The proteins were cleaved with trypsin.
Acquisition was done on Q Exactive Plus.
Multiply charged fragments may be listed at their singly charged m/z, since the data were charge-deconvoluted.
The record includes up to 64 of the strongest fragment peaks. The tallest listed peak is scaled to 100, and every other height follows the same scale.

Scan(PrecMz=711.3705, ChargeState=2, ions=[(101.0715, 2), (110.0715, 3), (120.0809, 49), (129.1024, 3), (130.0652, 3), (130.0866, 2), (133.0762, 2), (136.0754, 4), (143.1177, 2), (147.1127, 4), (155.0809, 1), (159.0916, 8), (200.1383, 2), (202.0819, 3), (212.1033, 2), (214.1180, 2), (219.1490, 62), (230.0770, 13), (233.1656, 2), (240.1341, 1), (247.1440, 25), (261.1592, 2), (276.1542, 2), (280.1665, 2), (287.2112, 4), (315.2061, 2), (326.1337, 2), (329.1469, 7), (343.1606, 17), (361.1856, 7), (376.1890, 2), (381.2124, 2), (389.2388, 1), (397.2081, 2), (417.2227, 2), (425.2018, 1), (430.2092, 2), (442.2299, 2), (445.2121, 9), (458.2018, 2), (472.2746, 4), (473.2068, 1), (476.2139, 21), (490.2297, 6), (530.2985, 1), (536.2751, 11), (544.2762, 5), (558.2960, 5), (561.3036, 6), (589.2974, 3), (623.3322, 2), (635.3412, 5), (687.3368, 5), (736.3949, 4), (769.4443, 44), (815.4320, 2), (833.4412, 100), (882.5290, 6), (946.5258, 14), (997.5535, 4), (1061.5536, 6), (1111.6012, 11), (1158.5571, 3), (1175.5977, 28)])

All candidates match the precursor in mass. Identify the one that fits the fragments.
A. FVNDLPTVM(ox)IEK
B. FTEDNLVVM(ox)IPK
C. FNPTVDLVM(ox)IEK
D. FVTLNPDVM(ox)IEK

A: FVNDLPTVM(ox)IEK. Tally of matched b and y ions: 15 for A, 1 for B, 5 for C and 7 for D.

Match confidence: 99%
Peak assignments: 833.4412 y7, 219.1490 a2, 120.0809 immonium F, 769.4443 y7-CH4SO, 1175.5977 y10, 247.1440 b2, 476.2139 b4, 343.1606 internal-NDL, 946.5258 y8, 230.0770 internal-ND, 1111.6012 y10-CH4SO, 536.2751 y4, 445.2121 internal-PTVM(ox), 329.1469 internal-VND, 361.1856 b3, 561.3036 a5, 1061.5536 y9, 882.5290 y8-CH4SO, 635.3412 y5, 687.3368 internal-PTVM(ox)IE, 558.2960 internal-PTVM(ox)I, 147.1127 y1, 472.2746 y4-CH4SO, 736.3949 y6, 997.5535 y9-CH4SO, 202.0819 internal-ND-CO, 129.1024 y1-H2O, 589.2974 b5, 276.1542 y2, 417.2227 y7²⁺, 130.0866 y1-NH3, 442.2299 internal-VNDL, 214.1180 internal-VN, 815.4320 y7-H2O, 458.2018 b4-H2O, 389.2388 y3